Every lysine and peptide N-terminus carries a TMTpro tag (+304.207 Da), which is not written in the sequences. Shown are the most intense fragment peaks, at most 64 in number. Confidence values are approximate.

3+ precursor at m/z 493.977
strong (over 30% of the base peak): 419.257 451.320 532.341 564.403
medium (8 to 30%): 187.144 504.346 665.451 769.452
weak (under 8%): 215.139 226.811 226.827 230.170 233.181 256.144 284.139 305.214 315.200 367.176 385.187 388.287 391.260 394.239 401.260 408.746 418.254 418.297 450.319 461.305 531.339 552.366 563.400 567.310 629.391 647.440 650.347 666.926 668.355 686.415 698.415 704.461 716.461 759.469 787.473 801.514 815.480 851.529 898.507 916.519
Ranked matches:
1. NLPWTLK (almost certain)
PTMs: only the fixed ones
Molecular formula: C58[13C]14H116N12[15N]4O16
Share of listed intensity explained: 84%
Bond coverage: 6 of 6
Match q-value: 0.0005
Residues whose order the peaks leave open: none
Matched peaks:
int. TL-CO 187.14
int. TL 215.14
int. PW-CO 256.14
int. PW 284.14
cleaved tag 305.21
int. PWT-H2O 367.18
int. PWT 385.19
a1+ 391.26
b1+ 419.26
y1+ 451.32
a2+ 504.35
y6++ 531.34
b2+ 532.34
y2+ 564.40
b3+ 629.39
y3-H2O+ 647.44
y3+ 665.45
a4+ 787.47
b4+ 815.48
y4+ 851.53
b5-H2O+ 898.51
b5+ 916.52

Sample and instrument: Digestion enzyme: trypsin. Analysis was carried out on Orbitrap Fusion Lumos.